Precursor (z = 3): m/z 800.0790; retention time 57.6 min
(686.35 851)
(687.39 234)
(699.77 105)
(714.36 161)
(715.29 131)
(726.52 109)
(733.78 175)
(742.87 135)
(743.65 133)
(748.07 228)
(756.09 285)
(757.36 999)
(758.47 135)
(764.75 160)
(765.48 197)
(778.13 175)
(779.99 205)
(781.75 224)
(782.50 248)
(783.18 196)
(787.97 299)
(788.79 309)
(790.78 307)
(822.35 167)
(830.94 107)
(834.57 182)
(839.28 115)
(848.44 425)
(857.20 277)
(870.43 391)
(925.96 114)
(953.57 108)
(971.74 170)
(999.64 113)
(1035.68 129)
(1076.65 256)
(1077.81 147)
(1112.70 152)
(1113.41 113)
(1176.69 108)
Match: SKQGIENEILSNNTLAPEDAVR 90%
Formula: C100H168N30O38
Intensity explained: 40%
Bonds covered: 3 of 21
Protein: D-proline reductase (Dithiol) proprotein PrdA (prdA, A0A9P3YR60)
Precursor neutral mass: 2397.215 Da
Order not shown by the fragments: S1-N13, L15-A16, P17-R22
Interpreted peaks:
686.35 → y_6
870.43 → y_8
714.36 → b_13^2
857.20 → b_16^2
757.36 → y_7 or b_7
848.44 → b_16-H2O^2 or b_16-NH3^2
999.64 → y_18^2 or b_9
1112.70 → b_21^2 or b_10
687.39 → y_6 M+1

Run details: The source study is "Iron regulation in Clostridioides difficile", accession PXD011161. The sample was prepared from Clostridioides difficile 050-P50-2011. Recorded for this sample: material: cells (cytoplasmic proteome); genotype: wild type; treatment: low iron; dose: 0.2 µM iron; time: exponential growth phase; medium: Clostridium difficile minimal medium (CDMM). Proteolytic enzyme: trypsin. For these measurements the instrument was LTQ Orbitrap Elite and fragmentation was done by CID. Expect fragment mass errors of up to 0.5 m/z.